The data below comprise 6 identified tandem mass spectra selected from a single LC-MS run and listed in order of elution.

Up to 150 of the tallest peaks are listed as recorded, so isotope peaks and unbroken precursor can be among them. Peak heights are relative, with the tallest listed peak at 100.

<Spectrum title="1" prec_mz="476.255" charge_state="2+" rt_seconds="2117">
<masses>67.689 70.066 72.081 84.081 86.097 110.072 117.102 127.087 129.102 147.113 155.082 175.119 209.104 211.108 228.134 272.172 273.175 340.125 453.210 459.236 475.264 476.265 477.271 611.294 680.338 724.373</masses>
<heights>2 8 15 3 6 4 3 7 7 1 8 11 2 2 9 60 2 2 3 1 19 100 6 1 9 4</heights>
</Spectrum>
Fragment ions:
175.119	y1 +R
272.172	y2 +P
611.294	y5 +SHD
724.373	y6 +L
228.134	b2 +VQ
680.338	b6
211.108	b2-NH3
340.125	internal SHD
453.210	internal LSHD
70.066	imm P
72.081	imm V
86.097	imm L/I
110.072	imm H
273.175	y2 M+1
Best match: VQLSHDPR, near certain
Cleavages seen: 4 of 7
Observed mass: 950.495 Da

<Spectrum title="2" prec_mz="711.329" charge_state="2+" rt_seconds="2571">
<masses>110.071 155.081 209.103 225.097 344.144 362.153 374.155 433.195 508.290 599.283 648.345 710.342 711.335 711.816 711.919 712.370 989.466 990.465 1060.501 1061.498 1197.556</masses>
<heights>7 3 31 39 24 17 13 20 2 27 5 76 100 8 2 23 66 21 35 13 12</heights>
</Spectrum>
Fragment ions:
648.345	y5
989.466	y8 +PED
1060.501	y9 +A
1197.556	y10 +H
599.283	y10^2
225.097	b2 +SH
362.153	b3 +H
433.195	b4 +A
344.144	b3-H2O
209.103	internal HA
110.071	imm H
990.465	y8 M+1
1061.498	y9 M+1
Best match: SHHAPEDQTFPR, very likely
Cleavages seen: 4 of 11
Observed mass: 1420.643 Da

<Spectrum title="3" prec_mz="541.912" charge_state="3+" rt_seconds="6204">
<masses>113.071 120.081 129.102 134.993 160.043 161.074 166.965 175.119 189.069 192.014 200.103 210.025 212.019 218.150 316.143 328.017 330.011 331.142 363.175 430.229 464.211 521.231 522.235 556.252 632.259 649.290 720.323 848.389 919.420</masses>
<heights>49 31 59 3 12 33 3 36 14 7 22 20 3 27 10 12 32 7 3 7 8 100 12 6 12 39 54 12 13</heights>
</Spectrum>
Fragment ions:
175.119	y1 +R
464.211	y4 +SSD
521.231	y5 +G
649.290	y6 +Q
720.323	y7 +A
848.389	y8 +Q
919.420	y9 +A
189.069	b2 +GM
632.259	y6-NH3
316.143	y6-H2O^2
556.252	b7-H2O
161.074	a2
200.103	internal AQ
331.142	internal MAQ
522.235	y5 M+1
Best match: GMGSLGAMAQAQGSSDR, near certain
Cleavages seen: 8 of 16
Observed mass: 1622.714 Da

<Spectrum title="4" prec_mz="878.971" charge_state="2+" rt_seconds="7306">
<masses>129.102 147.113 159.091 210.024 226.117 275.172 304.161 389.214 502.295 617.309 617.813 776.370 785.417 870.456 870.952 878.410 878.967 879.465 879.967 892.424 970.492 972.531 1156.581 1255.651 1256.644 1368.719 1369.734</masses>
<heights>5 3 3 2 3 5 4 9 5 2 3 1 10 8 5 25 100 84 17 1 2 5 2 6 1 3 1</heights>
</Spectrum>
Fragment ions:
147.113	y1 +K
275.172	y3 +GA
389.214	y4 +N
502.295	y5 +I
972.531	y9
785.417	b7
970.492	b9 +GQ
1156.581	b10 +W
1255.651	b11 +V
1368.719	b12 +I
129.102	y1-H2O
870.456	p-NH3^2
878.967	p^2
159.091	imm W
870.952	p-NH3^2 M+1
879.465	p^2 M+1
879.967	p^2 M+2
1256.644	b11 M+1
1369.734	b12 M+1
Best match: TRAELVDGQWVINGAK, very likely
Cleavages seen: 7 of 15
Observed mass: 1755.927 Da

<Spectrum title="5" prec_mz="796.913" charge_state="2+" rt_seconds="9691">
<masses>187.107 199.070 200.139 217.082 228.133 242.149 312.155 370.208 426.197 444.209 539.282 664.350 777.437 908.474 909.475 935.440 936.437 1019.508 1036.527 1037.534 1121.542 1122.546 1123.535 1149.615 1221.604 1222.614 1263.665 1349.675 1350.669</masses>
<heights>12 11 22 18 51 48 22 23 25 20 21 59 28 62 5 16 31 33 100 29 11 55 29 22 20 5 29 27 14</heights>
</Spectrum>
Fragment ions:
664.350	y6
777.437	y7 +I
908.474	y8 +M
1036.527	y9 +Q
1149.615	y10 +I
1263.665	y11 +N
217.082	b2 +ES
444.209	b4 +IN
1019.508	y9-NH3
199.070	b2-H2O
312.155	b3-H2O
426.197	b4-H2O
539.282	b5-H2O
200.139	internal IN-CO
228.133	internal IN
242.149	internal IQ
909.475	y8 M+1
1037.534	y9 M+1
Best match: ESINIQMISTSEIK, near certain
Cleavages seen: 7 of 13
Observed mass: 1591.811 Da

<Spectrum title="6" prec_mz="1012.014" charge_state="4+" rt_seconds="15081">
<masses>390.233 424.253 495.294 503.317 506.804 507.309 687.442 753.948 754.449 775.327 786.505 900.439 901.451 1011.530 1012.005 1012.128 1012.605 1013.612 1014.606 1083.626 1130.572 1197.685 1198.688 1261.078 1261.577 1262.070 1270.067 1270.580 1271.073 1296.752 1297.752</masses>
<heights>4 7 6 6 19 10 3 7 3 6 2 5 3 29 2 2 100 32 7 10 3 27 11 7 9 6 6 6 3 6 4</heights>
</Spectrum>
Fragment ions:
390.233	y4
503.317	y5 +L
687.442	y7 +AI
786.505	y8 +V
506.804	y10^2 +PE
1083.626	y11 +A
1197.685	y12 +N
1296.752	y13 +V
753.948	y15^2 +PI
775.327	b7
1270.067	b25^2
1261.078	b25-H2O^2
1012.005	p^4
424.253	internal PIVN
495.294	internal PIVNA
507.309	y10^2 M+1
754.449	y15^2 M+1
1198.688	y12 M+1
1261.577	b25-H2O^2 M+1
1262.070	b25-H2O^2 M+2
1270.580	b25^2 M+1
1271.073	b25^2 M+2
1297.752	y13 M+1
Best match: LSADEMQGAC(cam)FTISSLGHIGGTGFTPIVNAPEVAILGVSK, very likely
Cleavages seen: 10 of 39
Observed mass: 4044.027 Da

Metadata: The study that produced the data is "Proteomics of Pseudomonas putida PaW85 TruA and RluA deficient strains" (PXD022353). The specimen is from Pseudomonas putida KT2440. Conditions of this sample: strain: PaW85 (KT2440 isogenic); material: whole cells; genotype: rluA deletion; medium: M9 glucose + casamino acids; time: mid-log phase. The peptides come from proteins digested with trypsin. Mass spectrometer used: LTQ Orbitrap XL.